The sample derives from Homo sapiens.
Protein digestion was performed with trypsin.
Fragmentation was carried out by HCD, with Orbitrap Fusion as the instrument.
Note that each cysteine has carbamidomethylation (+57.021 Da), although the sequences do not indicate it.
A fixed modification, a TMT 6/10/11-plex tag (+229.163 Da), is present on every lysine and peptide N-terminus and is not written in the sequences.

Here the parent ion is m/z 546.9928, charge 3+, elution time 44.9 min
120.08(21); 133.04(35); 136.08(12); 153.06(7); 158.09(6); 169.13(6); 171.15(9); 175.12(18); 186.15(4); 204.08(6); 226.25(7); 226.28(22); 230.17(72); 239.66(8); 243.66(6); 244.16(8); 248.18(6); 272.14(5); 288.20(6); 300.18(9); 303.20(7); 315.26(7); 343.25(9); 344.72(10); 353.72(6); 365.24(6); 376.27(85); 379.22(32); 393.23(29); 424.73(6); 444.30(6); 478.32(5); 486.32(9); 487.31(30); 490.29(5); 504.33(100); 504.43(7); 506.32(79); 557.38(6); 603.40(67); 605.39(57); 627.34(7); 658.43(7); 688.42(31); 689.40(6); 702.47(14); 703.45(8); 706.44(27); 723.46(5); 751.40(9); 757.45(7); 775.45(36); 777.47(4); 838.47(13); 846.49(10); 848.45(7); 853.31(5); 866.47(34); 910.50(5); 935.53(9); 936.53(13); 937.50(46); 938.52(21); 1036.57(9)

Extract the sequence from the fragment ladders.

With a charge of 3+, the precursor at m/z 546.9928 amounts to 1637.957 Da as a neutral molecule.

y ladder from the C-terminus, baseline water + proton = 19.018:
y1 376.27: +357.25 = K(+229.16)
y2 504.33: +128.06 = Q
y3 603.40: +99.07 = V
y4 702.47: +99.07 = V
Remaining mass between the last y ion and MH+: 936.49 = an unresolved gap

Reading the b ions from the N-terminus, with a proton (1.007) as the start:
b1 393.23: +392.22 = Y with the terminal +229.16
b2 506.32: +113.09 = L/I
b3 605.39: +99.07 = V
b4 706.44: +101.05 = T
b5 866.47: +160.03 = C(+57.02)
b6 937.50: +71.03 = A
b7 1036.57: +99.07 = V
Final b -> MH+ less water: 584.38 = an unresolved gap

The peptide in the match is YIVTCAVVQK, at 1637.958 Da by calculation. The mass differences alone cannot distinguish L from I.

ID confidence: very strong
Matched peaks: imm. C(cam) = 133.04, imm. Y = 136.08, intact tag = 230.17, y2-NH3++ = 244.16, a1 = 365.24, y1 = 376.27, b1 = 393.23, a2 = 478.32, y2-H2O = 486.32, y2-NH3 = 487.31, y2 = 504.33, b2 = 506.32, y3 = 603.40, b3 = 605.39, b4-H2O = 688.42, y4 = 702.47, b4 = 706.44, a5 = 838.47, b5-H2O = 848.45, b5 = 866.47, b6 = 937.50, b7 = 1036.57